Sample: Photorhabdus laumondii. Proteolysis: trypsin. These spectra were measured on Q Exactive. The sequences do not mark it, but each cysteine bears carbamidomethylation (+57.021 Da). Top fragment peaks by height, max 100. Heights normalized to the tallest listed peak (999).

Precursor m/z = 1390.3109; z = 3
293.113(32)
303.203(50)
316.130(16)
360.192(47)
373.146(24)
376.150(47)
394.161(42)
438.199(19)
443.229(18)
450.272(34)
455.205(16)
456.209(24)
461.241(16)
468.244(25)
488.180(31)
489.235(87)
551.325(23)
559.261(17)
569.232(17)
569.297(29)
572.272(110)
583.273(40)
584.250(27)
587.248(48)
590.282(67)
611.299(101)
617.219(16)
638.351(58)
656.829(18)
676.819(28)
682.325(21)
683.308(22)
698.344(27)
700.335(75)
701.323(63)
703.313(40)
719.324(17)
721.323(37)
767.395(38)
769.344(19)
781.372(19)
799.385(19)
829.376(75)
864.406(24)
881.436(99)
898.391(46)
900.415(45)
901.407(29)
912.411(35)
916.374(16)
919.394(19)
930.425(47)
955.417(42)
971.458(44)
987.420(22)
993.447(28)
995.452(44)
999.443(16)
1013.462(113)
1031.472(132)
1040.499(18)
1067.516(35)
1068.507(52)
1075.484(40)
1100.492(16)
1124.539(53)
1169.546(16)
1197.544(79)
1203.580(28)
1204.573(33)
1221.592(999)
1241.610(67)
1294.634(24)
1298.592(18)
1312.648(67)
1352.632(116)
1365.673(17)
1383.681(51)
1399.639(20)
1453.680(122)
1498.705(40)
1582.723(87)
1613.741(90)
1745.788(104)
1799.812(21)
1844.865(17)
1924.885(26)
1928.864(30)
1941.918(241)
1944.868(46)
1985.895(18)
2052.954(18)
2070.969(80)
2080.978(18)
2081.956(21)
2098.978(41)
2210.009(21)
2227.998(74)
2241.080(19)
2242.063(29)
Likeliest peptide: MPDGSVIETTPLAADDWEGIEPVYETMPGWNESTFGVK [confident]
Modifications: none
Calculated mass: 4167.8969 Da
Precursor mass error: +3.3 ppm
Backbone bonds with an ion: 30 of 37
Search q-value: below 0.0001
Species: Photorhabdus laumondii
What each peak is:
303.203	y3 +GVK
450.272	y4 +F
551.325	y5 +T
638.351	y6 +S
767.395	y7 +E
881.436	y8 +N
1067.516	y9 +W
1124.539	y10 +G
1221.592	y11 +P
611.299	y11(2+)
1352.632	y12 +M
676.819	y12(2+)
1453.680	y13 +T
1582.723	y14 +E
1745.788	y15 +Y
1844.865	y16 +V
1941.918	y17 +P
971.458	y17(2+)
2070.969	y18 +E
488.180	b5
587.248	b6 +V
700.335	b7 +I
829.376	b8 +E
930.425	b9 +T
1031.472	b10 +T
1241.610	b12 +PL
1312.648	b13 +A
1383.681	b14 +A
1498.705	b15 +D
1613.741	b16 +D
1799.812	b17 +W
1928.864	b18 +E
1985.895	b19 +G
2098.978	b20 +I
2227.998	b21 +E
864.406	y8-NH3
1203.580	y11-H2O
1204.573	y11-NH3
1924.885	y17-NH3
2052.954	y18-H2O
682.325	b7-H2O
912.411	b9-H2O
1013.462	b10-H2O
1294.634	b13-H2O
1365.673	b14-H2O
2210.009	b21-H2O
316.130	a3
559.261	a6
293.113	internal YE
360.192	internal PVY
373.146	internal WEG
376.150	internal YET-H2O
394.161	internal YET
455.205	internal PGWN
456.209	internal PDGSV
468.244	internal PLAAD
489.235	internal EPVY
569.297	internal PDGSVI
583.273	internal PLAADD
584.250	internal PGWNE
590.282	internal PVYET
721.323	internal PVYETM